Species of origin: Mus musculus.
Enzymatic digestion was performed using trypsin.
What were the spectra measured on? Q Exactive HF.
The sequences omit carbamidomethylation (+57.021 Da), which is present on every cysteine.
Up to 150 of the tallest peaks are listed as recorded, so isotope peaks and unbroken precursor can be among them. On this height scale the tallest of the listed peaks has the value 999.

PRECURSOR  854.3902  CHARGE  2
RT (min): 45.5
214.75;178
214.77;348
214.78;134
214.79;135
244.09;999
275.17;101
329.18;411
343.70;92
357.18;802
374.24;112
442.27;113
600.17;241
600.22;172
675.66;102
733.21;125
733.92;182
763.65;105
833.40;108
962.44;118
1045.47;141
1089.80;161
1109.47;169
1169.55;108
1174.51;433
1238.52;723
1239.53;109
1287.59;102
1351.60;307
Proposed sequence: GDALIEM(+15.99)ESEQDVQK (99%)
PTMs: oxidation on M7
Monoisotopic mass: 1706.7669 Da
Precursor error: -0.6 ppm
Bonds covered: 8 of 14
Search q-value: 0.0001
Source protein: G-rich sequence factor 1 (Grsf1, Q8C5Q4)
Organism: Mus musculus
Order not shown by the fragments: G1-A3, S9-D12, Q14-K15
Labelled peaks:
ion	m/z
b3	244.09
b4	357.18
y10	1238.52
y10-CH4SO	1174.51
a4	329.18
y11	1351.60
y9	1109.47
y9-CH4SO	1045.47
y8	962.44
y3	374.24
y10+i	1239.53
y7	833.40
y11-CH4SO	1287.59
y2	275.17